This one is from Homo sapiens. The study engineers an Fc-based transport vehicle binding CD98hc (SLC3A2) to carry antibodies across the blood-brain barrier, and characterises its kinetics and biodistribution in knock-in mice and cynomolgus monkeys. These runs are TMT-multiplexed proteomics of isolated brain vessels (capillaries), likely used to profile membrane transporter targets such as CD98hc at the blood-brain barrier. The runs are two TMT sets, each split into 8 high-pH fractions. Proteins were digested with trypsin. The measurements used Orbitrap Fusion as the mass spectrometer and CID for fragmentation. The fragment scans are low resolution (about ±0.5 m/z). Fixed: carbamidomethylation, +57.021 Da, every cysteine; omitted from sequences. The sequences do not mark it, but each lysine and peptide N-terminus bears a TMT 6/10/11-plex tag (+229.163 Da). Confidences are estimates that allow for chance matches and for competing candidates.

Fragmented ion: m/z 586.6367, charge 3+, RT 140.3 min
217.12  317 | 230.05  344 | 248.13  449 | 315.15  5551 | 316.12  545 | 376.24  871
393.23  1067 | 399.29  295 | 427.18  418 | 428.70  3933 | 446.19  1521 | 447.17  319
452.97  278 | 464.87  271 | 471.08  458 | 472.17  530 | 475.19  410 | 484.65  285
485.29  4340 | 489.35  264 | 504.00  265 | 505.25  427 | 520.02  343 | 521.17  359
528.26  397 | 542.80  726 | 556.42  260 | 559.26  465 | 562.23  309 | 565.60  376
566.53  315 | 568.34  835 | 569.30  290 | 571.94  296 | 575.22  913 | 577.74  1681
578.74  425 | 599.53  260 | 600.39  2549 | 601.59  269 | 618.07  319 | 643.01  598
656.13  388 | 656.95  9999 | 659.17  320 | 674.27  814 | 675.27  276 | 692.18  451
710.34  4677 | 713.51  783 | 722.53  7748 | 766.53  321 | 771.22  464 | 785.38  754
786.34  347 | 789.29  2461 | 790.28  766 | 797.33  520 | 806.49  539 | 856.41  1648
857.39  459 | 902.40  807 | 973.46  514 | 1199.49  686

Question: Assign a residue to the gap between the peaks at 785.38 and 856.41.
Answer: The match is alanine (A): gap 71.03, residue mass 71.04.

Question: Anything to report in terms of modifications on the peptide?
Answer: No, none to report.

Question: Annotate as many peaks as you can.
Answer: 315.15 = y3 | 446.19 = y4 | 559.26 = y5 | 674.27 = y6 | 789.29 = y7 | 902.40 = y8 | 973.46 = y9 | 472.17 = b2 | 785.38 = b5 | 393.23 = b5^2 | 856.41 = b6 | 428.70 = b6^2 | 485.29 = b7^2 | 1199.49 = b9 | 656.95 = b10^2 | 722.53 = b11^2 | 806.49 = b13^2 | 600.39 = b3 or b9^2 | 447.17 = y4 isotope | 675.27 = y6 isotope | 786.34 = b5 isotope | 790.28 = y7 isotope | 857.39 = b6 isotope

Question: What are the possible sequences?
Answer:
1. LEQGQAIDDLMPAQ | 99%

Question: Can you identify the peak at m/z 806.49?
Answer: Peak at m/z 806.49, assigned b13^2: the first 13 residues (LEQGQAIDDLMPA), charge 2+.